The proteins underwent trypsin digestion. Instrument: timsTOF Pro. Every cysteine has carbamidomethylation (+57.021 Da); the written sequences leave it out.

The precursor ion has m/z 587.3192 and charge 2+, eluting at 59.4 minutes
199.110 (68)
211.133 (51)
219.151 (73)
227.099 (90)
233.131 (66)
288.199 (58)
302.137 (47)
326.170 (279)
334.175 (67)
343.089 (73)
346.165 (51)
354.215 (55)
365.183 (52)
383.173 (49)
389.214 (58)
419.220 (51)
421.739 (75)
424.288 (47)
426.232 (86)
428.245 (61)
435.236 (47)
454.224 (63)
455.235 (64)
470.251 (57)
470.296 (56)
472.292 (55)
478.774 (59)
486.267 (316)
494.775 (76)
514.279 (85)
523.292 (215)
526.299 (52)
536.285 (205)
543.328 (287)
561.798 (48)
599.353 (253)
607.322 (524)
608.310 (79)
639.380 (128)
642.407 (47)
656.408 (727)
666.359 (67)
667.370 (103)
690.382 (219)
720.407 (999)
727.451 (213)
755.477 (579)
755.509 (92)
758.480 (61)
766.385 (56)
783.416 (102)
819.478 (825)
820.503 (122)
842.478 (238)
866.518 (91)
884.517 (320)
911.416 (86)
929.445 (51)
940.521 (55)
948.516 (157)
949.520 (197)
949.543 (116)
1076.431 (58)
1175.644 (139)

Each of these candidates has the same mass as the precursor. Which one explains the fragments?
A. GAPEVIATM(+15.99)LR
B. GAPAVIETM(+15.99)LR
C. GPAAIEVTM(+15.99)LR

Candidate A. b and y ions with a match: 9 for A, 5 for B and 4 for C.

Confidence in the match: 99%
Fragment assignments: 288.199 [y2]; 435.236 [y3]; 536.285 [y4]; 607.322 [y5]; 720.407 [y6]; 819.478 [y7]; 948.516 [y8]; 523.292 [y9++]; 454.224 [b5]; 543.328 [y5-CH4SO]; 656.408 [y6-CH4SO]; 755.477 [y7-CH4SO]; 884.517 [y8-CH4SO]; 514.279 [y9-H2O++]; 426.232 [a5]; 326.170 [int PEV]